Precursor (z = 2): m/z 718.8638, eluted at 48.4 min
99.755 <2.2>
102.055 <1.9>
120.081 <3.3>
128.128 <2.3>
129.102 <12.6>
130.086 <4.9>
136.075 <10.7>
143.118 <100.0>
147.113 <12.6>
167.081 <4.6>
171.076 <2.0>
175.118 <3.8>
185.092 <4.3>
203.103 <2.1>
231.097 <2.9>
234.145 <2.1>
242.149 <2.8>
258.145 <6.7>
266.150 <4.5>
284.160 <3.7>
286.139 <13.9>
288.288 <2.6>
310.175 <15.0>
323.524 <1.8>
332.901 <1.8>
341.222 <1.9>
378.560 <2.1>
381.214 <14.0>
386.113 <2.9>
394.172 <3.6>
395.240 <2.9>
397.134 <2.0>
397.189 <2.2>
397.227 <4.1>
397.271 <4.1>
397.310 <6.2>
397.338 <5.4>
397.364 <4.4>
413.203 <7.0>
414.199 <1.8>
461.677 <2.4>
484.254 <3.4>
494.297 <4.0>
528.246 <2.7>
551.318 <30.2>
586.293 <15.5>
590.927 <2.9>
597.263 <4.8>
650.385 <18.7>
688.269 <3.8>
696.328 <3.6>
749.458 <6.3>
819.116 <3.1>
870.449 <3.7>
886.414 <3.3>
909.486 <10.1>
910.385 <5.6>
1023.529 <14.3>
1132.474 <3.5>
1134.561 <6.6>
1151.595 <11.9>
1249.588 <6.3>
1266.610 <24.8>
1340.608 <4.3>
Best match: (cam)-IDQNC(cam)VVGLAYK
ID confidence: more likely than not, 80%
Runners-up: -
Fragment annotation:
y1-H2O	129.102
y1-NH3	130.086
Y immonium	136.075
a1	143.118
y1	147.113
internal GLA	242.149
a2	258.145
b2	286.139
y2	310.175
y3	381.214
b3	414.199
y4	494.297
b4	528.246
y5	551.318
y6	650.385
b5	688.269
y7	749.458
b7	886.414
y8	909.486
y9	1023.529
y10-NH3	1134.561
y10	1151.595
y11-NH3	1249.588
y11	1266.610

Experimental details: organism=Schistosoma mansoni. Recorded for this sample: material: esophageal fragment of adult worm; time: adult, 45 days after mouse infection. The proteins had been digested by trypsin. These spectra were measured on Q Exactive HF.